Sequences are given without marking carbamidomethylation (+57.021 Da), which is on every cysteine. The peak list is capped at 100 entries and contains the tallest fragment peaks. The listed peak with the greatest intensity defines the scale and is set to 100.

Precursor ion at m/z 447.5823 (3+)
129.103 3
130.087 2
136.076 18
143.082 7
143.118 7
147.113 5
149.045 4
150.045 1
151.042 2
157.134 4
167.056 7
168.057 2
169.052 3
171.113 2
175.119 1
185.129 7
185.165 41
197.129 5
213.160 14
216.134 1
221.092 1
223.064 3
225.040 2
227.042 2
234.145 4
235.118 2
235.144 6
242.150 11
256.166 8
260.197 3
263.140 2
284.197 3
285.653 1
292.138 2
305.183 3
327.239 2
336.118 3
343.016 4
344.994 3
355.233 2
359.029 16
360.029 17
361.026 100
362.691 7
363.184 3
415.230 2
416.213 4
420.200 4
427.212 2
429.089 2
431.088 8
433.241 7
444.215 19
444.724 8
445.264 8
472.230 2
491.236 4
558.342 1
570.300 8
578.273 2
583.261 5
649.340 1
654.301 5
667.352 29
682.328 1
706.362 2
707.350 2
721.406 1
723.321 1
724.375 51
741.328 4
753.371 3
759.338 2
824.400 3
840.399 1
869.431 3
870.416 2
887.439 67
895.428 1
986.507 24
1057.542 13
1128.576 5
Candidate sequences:
- VLAAVYGPHQASK 99%
Elemental formula: C61H97N17O17 | Monoisotopic mass: 1339.7248 Da | Precursor error: +0.2 ppm | Cleavages seen: 11 of 12 | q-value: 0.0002 | Source protein: Putative exosome complex component RRP41 (LOC113506358, A0A7E5WW03) | Position in protein: 48-60 | Species: Trichoplusia ni | Observed mass: 1339.725 Da
Peak annotations: 129.103 y1-H2O | 130.087 y1-NH3 | 136.076 Imm-Y | 143.082 AA internal | 143.118 AV-CO internal | 147.113 y1 | 157.134 LA-CO internal | 171.113 AV internal | 185.129 LA internal | 185.165 a2 | 213.160 b2 | 216.134 y2-H2O | 221.092 YG internal | 234.145 y2 | 235.118 PH internal | 235.144 VY-CO internal | 242.150 AAV internal | 256.166 LAA internal | 263.140 VY internal | 284.197 b3 | 285.653 y5++ | 292.138 GPH internal | 305.183 y3 | 327.239 a4 | 355.233 b4 | 362.691 y7++ | 415.230 y4-H2O | 416.213 y4-NH3 | 420.200 GPHQ internal | 433.241 y4 | 570.300 y5 | 649.340 y6-H2O | 667.352 y6 | 706.362 y7-H2O | 707.350 y7-NH3 | 724.375 y7 | 869.431 y8-H2O | 870.416 y8-NH3 | 887.439 y8 | 986.507 y9 | 1057.542 y10 | 1128.576 y11

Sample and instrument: Species listed for the study: Spodoptera frugiperda and Trichoplusia ni. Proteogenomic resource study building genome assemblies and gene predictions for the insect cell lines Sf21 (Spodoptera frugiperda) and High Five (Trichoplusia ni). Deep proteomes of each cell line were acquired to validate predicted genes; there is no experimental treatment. Conditions of this sample: strain: High Five; material: cells; extract: tryptic peptides, high pH reversed-phase prefractionated; method: MaxQuant Andromeda peak list, HCD FTMS. The proteins were cleaved with trypsin. Multiply charged fragments may be listed at their singly charged m/z, since the data were charge-deconvoluted.